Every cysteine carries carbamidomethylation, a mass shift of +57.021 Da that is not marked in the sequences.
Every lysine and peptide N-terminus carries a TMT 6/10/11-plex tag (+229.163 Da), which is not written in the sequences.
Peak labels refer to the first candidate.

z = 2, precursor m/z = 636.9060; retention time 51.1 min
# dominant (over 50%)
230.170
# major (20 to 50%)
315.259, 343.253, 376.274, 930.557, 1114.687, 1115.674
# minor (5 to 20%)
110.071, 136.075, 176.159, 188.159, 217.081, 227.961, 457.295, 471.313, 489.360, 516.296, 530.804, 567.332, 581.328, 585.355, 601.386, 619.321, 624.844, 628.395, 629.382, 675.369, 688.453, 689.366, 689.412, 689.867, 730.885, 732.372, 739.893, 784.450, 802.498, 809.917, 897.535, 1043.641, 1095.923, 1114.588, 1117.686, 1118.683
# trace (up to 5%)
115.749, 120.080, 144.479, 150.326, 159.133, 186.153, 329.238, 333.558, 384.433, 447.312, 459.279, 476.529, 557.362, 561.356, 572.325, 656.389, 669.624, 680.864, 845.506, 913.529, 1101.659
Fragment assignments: {"376.274": "y1+", "489.360": "y2+", "688.453": "y4+", "930.557": "y6+", "343.253": "b1+", "457.295": "b2+", "585.355": "b3+", "656.389": "b4+", "784.450": "b5+", "897.535": "b6+", "913.529": "y6-NH3+", "315.259": "a1+", "557.362": "a3+", "628.395": "p-NH3++", "230.170": "intact tag"}
Proposed peptides:
1. INQAQLK [fairly high]
PTMs: only the fixed ones
Elemental formula: C51[13C]8H103N13[15N]2O15
Intensity explained: 40%
Bond coverage: 6 of 6
From protein: Dual E2 ubiquitin-conjugating enzyme/E3 ubiquitin-protein ligase BIRC6 (Bruce, A0A0B4KG50)
Residues: 162-168
Species: Drosophila melanogaster
Observed mass: 1271.797 Da
Residues whose order the peaks leave open: none

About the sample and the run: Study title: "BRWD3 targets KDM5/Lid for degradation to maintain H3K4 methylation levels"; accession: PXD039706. The sample under study is from Drosophila melanogaster. The sample: material: embryos; time: 18-24 h after egg laying; extract: anti-HA immunoprecipitation; mixed conditions: BRWD3-HA IP and Oregon-R control IP, 3 replicates each. Cleavage enzyme: trypsin. Instrument: Orbitrap Fusion, HCD.